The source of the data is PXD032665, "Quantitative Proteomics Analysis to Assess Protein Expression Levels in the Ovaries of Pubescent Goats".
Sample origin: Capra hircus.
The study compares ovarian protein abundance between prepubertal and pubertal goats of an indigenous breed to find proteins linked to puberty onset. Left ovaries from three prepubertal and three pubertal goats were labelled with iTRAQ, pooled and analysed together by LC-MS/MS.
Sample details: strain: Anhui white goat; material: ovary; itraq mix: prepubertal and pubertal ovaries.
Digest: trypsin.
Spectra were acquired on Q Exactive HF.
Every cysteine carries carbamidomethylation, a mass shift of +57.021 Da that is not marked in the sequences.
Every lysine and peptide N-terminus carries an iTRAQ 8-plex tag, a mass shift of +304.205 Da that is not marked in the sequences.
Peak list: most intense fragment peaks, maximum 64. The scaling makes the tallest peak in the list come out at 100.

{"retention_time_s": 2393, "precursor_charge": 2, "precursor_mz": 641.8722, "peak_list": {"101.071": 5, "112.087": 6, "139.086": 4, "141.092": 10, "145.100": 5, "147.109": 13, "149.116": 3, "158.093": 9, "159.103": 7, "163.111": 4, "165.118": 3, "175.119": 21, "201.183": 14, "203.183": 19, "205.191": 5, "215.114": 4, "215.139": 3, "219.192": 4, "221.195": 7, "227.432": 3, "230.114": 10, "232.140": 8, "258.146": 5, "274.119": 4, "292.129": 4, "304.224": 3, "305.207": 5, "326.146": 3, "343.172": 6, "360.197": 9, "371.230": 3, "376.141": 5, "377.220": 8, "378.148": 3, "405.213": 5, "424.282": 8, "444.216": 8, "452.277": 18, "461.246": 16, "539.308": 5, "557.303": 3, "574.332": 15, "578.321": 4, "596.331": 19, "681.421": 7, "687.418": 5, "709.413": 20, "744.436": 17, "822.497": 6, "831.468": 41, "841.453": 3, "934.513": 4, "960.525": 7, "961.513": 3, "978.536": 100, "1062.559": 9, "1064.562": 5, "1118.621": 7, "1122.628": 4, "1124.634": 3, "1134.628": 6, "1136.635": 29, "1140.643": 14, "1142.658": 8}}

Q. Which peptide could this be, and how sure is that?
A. FSGIITQGR (confidence 0.99)

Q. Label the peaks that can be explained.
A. immonium Q at 101.071 | immonium R-NH3 at 112.087 | y1-NH3 at 158.093 | y1 at 175.119 | y2-NH3 at 215.114 | y2 at 232.140 | SGI internal at 258.146 | y3-NH3 at 343.172 | y3 at 360.197 | SGII internal at 371.230 | a1 at 424.282 | y4-NH3 at 444.216 | b1 at 452.277 | y4 at 461.246 | b2 at 539.308 | y5-NH3 at 557.303 | y5 at 574.332 | b3-H2O at 578.321 | b3 at 596.331 | a4 at 681.421 | y6 at 687.418 | b4 at 709.413 | y7 at 744.436 | b5 at 822.497 | y8 at 831.468

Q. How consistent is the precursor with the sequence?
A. The m/z should be 641.8747 in theory, so the error is -3.8 ppm.

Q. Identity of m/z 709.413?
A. The peak at m/z 709.413 belongs to b4, i.e. the first 4 residues (FSGI), charge 1+.

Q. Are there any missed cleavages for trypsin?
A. No.

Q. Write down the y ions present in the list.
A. y1, y2, y3, y4, y5, y6, y7 and y8.